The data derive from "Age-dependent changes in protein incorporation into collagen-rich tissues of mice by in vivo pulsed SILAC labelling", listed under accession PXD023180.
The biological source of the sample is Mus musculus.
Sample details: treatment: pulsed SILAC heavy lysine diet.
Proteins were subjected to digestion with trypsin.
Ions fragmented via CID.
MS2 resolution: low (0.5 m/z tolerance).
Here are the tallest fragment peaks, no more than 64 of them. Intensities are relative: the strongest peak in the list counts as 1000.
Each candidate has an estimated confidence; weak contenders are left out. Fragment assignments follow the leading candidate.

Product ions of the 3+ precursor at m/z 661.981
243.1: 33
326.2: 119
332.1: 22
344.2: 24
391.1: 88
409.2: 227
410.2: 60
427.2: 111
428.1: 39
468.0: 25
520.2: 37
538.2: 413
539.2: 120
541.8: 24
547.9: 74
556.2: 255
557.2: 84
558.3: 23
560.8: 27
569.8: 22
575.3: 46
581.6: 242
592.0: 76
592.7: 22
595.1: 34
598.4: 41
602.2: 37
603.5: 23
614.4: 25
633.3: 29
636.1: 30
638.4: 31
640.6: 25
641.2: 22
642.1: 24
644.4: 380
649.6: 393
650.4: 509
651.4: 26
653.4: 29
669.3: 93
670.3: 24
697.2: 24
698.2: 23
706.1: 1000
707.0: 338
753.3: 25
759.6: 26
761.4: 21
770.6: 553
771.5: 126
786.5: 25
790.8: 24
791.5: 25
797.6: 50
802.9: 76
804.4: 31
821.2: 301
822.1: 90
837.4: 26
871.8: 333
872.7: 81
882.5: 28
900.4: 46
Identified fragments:
b2 243.1
b3-H2O 326.2
b3 344.2
b4-H2O 427.2
b4-H2O M+1 428.1
b5-H2O 556.2
b5-H2O M+1 557.2
y15^3 581.6
y11^2 649.6
b6-H2O 669.3
b6-H2O M+1 670.3
y12^2 706.1
y13^2 770.6
y14^2 821.2
y15^2 871.8
Sequences that fit:
- ELTTEIDSNIEQM[+15.9949]SSHK[+6.0201] | 90%
Intensity explained: 50%
Cleavages seen: 5 of 16
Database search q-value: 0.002
Species: Mus musculus
Neutral mass: 1982.921 Da
Residues whose order the peaks leave open: E1-L2, D7-K17